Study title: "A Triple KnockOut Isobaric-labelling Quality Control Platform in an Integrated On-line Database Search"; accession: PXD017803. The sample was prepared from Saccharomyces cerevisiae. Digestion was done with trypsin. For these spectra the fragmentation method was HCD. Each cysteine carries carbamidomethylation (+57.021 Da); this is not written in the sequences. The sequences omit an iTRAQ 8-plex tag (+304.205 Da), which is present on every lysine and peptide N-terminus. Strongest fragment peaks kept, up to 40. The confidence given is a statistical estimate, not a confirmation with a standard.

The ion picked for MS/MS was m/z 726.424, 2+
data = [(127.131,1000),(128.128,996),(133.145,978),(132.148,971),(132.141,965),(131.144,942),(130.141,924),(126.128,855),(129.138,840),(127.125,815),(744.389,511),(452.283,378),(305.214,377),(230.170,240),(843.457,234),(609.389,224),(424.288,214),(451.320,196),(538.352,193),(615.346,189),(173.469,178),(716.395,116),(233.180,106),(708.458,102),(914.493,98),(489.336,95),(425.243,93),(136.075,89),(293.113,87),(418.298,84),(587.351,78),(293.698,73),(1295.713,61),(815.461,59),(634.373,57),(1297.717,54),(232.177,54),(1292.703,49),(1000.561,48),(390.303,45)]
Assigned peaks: y1 451.320, y2 538.352, y3 609.389, y4 708.458, y6 1000.561, b1 452.283, b2 615.346, b3 744.389, b4 843.457, b5 914.493, a1 424.288, a2 587.351, a3 716.395, a4 815.461, imm(Y) 136.075, tag ion 305.214
Ranked matches:
- FYEVASK [0.99]
Modified residues: only the fixed ones
Elemental formula: C54[13C]14H106N14[15N]2O18
Calculated mass: 1450.8281 Da
Explained intensity: 23%
Cleavages seen: 6 of 6
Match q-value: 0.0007
Observed mass: 1450.833 Da